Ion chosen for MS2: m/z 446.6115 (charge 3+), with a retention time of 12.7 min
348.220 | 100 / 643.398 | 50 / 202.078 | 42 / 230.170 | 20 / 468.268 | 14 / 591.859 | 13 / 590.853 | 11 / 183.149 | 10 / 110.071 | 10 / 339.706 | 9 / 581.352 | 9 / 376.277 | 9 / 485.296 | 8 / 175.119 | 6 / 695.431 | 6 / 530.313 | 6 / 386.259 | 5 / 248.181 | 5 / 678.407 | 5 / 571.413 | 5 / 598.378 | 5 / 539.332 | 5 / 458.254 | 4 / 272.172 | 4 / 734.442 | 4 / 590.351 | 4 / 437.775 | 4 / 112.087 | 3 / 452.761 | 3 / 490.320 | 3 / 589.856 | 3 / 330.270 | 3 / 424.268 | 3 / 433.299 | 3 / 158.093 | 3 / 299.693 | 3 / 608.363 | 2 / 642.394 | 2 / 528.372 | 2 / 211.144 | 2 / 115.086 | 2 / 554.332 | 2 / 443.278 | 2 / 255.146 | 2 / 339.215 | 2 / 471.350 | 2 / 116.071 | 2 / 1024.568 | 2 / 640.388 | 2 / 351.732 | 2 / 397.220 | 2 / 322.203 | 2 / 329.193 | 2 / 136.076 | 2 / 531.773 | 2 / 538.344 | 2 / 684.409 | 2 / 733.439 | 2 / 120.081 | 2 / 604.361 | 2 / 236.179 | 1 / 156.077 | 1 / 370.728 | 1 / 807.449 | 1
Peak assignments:
- 175.12: y1
- 272.17: y2
- 485.30: y4
- 598.38: y5
- 299.69: y5²⁺
- 695.43: y6
- 348.22: y6²⁺
- 471.35: b2
- 236.18: b2²⁺
- 528.37: b3
- 643.40: b4
- 322.20: b4²⁺
- 370.73: b5²⁺
- 158.09: y1-NH3
- 255.15: y2-NH3
- 468.27: y4-NH3
- 581.35: y5-NH3
- 678.41: y6-NH3
- 339.71: y6-NH3²⁺
- 397.22: y7-NH3²⁺
- 604.36: y9-NH3²⁺
- 183.15: internal PI-CO
- 211.14: internal PI
- 424.27: internal PIGR
- 530.31: internal K(tmt)GD
- 112.09: Imm-R-NH3
- 230.17: intact tag
Peptide: LK(tmt)GDPIGRPR [99%]
PTMs: a TMT 6/10/11-plex tag on K2; Molecular formula: C56[13C]4H105N18[15N]O15; Intensity explained: 62%; Measured neutral mass: 1336.813 Da; Residues the ladder does not order: L1-K2, G7-R8

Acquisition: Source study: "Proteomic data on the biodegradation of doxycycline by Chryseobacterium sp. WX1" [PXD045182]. Biological source: Chryseobacterium sp. P567. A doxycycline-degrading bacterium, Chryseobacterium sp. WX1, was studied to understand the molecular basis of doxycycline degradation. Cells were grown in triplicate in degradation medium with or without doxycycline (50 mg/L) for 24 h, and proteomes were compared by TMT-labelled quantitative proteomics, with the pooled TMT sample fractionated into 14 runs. Sample details: strain: WX1; material: cells; time: 24 h; medium: doxycycline degradation medium. Proteins were cut into peptides with trypsin. The instrument in this experiment was Orbitrap Exploris 480; ions were fragmented by HCD.